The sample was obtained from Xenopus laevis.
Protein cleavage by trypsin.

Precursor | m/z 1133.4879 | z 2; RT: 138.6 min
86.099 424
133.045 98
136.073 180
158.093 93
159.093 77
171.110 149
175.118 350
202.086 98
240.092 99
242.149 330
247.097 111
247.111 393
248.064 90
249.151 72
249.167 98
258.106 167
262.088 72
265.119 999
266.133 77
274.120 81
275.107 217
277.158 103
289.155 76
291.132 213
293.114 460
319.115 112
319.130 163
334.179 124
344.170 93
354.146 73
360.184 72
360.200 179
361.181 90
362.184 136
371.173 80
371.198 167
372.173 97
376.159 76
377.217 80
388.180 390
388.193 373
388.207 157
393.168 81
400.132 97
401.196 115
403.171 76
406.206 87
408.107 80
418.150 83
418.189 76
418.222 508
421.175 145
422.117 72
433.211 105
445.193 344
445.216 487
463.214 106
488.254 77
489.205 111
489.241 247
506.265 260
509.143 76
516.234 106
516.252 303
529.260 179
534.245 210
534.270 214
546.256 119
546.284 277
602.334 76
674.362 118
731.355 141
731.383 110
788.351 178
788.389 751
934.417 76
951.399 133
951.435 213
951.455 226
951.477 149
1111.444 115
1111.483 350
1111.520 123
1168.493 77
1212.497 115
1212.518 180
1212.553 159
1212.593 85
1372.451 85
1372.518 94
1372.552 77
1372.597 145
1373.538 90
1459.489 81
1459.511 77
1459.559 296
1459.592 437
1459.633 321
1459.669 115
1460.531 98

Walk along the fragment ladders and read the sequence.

The precursor ion at m/z 1133.4879 carries charge 2+, so its neutral mass is 2264.961 Da.

From a start of water plus a proton (19.018), the y ions read from the C-terminal end:
y1 175.118: +156.100 = R
y3 418.222: +243.104 = a mass that would fit D + K, or D + Q, or E + N, or G + W
y4 546.284: +128.062 = Q
y5 674.362: +128.078 = Q
y? 788.389: +114.027 = a mass that would fit N, or G + G
y? 951.435: +163.046 = Y
y? 1111.483: +160.048 = C(+57.02)
y? 1212.518: +101.035 = T
y? 1372.552: +160.034 = C(+57.02)
y? 1459.592: +87.040 = S
Gap between the last y ion and the whole peptide (MH+): 806.38 = residues not identified by this step

b ions in order from the N-terminus, measured from a proton (1.007):
b2 293.114: +292.107 = a mass that would fit E + Y
b3 406.206: +113.092 = L/I
b4 463.214: +57.008 = G
b5 534.245: +71.031 = A

The complement of y 1459.592 lies 273.14 from b 534.245: residues not identified by this step

Combined: <gap 292.107>LGA<gap 273.14>SC[+57.0215]TC[+57.0215]Y<gap 114.027>QQ<gap 243.104>R. These steps give only the mass of each gap. L is written for L/I.

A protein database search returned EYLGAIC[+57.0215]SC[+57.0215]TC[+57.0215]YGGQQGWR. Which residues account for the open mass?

- EY: calculated 292.106, observed 292.107
- IC[+57.0215]: calculated 273.115, observed 273.14
- GG: calculated 114.043, observed 114.027
- GW: calculated 243.101, observed 243.104
Whole peptide: calculated 2264.940 Da, measured 2264.961.

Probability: 99%
Annotated peaks: y_1 175.118, y_3 418.222, y_4 546.284, y_5 674.362, y_6 731.355, y_7 788.389, y_8 951.435, y_9 1111.483, y_10 1212.518, y_11 1372.552, y_12 1459.592, b_2 293.114, b_3 406.206, b_4 463.214, b_5 534.245, y_1-NH3 158.093, y_2-NH3 344.170, y_3-NH3 401.196, y_4-NH3 529.260, y_8-NH3 934.417, b_2-H2O 275.107, b_3-H2O 388.193, b_4-H2O 445.216, b_5-H2O 516.252, b_12-H2O 1460.531, a_2 265.119, a_5 506.265, int. LG 171.110, int. LGA 242.149, int. C[+57.0215]T 262.088, int. IC[+57.0215] 274.120, int. YL 277.158, int. YLG 334.179, int. GGQQ 371.173, int. QGW 372.173, int. C[+57.0215]SC[+57.0215] 408.107, int. C[+57.0215]TC[+57.0215] 422.117, int. C[+57.0215]SC[+57.0215]T 509.143, imm(L/I) 86.099, imm(C(cam)) 133.045, imm(Y) 136.073, imm(W) 159.093, y_11 iso1 1373.538